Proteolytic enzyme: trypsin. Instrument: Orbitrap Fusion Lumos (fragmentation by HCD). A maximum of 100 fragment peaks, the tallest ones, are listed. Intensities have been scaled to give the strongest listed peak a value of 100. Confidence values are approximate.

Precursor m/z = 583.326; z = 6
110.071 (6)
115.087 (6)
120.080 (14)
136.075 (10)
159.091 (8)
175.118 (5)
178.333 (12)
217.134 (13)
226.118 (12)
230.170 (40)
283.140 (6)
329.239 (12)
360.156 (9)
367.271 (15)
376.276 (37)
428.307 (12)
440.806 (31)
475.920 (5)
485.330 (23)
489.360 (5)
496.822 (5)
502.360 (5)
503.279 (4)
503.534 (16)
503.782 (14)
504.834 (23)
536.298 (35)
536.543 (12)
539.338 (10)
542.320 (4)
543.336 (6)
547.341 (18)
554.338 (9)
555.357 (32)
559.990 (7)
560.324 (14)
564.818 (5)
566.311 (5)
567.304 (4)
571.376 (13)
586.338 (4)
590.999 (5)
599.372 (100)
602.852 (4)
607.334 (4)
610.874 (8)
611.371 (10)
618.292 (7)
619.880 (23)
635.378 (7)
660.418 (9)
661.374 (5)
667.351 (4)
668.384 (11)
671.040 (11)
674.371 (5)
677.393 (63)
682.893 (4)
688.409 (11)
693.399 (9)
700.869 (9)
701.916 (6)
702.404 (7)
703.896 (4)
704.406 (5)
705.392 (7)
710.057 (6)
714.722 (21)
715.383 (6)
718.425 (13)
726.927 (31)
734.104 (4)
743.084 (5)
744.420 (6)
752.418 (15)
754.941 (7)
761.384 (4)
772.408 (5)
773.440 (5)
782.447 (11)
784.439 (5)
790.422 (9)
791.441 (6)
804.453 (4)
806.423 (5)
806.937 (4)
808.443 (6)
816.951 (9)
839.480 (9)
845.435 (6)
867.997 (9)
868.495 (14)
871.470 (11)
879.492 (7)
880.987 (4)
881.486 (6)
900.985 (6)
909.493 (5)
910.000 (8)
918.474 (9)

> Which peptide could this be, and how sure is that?
(tmt)-VVGNPFDSK(tmt)TEQGPQVDETQFK(tmt)K(tmt)
Reliability: almost certain, 99%
Lower-ranked matches: none found

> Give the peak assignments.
[(599.372, "b4"), (677.393, "y7++"), (230.170, "whole tag"), (376.276, "y1"), (555.357, "y5++"), (726.927, "y8++"), (440.806, "y3++"), (504.834, "y4++"), (619.880, "y6++"), (485.330, "b3"), (367.271, "y2++"), (868.495, "y11++ isotope"), (120.080, "imm(F)"), (560.324, "DSK(tmt) internal"), (571.376, "a4"), (329.239, "b1"), (226.118, "PQ internal"), (428.307, "b2"), (782.447, "y9-NH3++"), (668.384, "y7-H2O++"), (611.371, "y6-NH3++"), (360.156, "PFD internal"), (867.997, "y11++"), (839.480, "y10++"), (816.951, "b11++"), (693.399, "b9-NH3++"), (910.000, "b13++ isotope"), (610.874, "y6-H2O++"), (559.990, "y10+++"), (283.140, "QGP internal"), (900.985, "b13-NH3++"), (808.443, "b11-NH3++"), (881.486, "b12++ isotope"), (909.493, "b13++"), (661.374, "DSK(tmt)T internal"), (880.987, "b12++")]

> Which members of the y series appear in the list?
y1, y2, y3, y4, y5, y6, y7, y8, y10 and y11.

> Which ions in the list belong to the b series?
b1, b2, b3, b4, b11, b12 and b13.

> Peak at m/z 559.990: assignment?
What appears at m/z 559.990 is y10+++, namely the last 10 residues (PQVDETQFKK), charge 3+.

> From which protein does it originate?
Aldehyde dehydrogenase, mitochondrial (ALDH2, P05091), residues 347 to 369.